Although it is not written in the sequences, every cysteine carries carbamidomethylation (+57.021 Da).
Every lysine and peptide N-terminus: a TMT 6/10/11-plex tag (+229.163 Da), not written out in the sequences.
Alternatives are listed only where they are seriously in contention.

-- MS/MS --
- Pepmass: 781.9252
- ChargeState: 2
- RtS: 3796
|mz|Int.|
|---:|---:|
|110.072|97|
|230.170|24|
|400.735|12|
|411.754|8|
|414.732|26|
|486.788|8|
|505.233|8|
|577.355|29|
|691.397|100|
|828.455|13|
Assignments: b3+ +YIA = 577.355; b4+ +N = 691.397; b5+ +H = 828.455; b5++ = 414.732; imm H = 110.072; cleaved tag = 230.170
Top candidate: YIANHVLNNLY
Confidence: 0.90
Organism: Danio rerio

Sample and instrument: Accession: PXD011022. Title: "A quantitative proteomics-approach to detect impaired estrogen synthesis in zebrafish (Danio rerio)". This sample is of Danio rerio origin. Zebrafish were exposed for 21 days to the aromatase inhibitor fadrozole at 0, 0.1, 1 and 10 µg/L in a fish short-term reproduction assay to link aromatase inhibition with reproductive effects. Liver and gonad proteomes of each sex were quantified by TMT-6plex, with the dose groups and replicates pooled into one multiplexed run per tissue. Recorded for this sample: material: liver; time: 21 days exposure. Protease: trypsin. Instrument: Q Exactive.